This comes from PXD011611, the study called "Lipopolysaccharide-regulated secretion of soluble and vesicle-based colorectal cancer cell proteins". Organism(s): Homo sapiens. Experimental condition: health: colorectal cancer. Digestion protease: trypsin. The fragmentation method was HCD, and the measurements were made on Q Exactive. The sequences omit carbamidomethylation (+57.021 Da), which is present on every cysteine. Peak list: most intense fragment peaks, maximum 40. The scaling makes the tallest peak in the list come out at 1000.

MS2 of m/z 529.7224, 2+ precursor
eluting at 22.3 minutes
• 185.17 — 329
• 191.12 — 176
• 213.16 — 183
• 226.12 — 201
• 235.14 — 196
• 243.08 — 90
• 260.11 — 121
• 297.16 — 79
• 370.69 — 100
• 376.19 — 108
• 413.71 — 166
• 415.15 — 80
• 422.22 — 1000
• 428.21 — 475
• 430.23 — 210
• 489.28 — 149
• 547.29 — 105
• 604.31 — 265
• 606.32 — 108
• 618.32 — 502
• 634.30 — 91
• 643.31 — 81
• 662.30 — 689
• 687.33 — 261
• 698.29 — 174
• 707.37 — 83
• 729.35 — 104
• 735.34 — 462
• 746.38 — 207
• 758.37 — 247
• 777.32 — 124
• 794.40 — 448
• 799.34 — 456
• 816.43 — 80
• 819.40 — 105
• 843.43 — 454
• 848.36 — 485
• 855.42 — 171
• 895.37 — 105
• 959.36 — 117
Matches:
#1 VCTNDM[Oxidation]FR [70%]
#2 another sequence or form [30%]
Neutral mass: 1057.430 Da
Ions assigned: 735.34 y6-CH4SO, 799.34 y6, 698.29 y5, 260.11 b2, 959.36 y7, 895.37 y7-CH4SO, 634.30 y5-CH4SO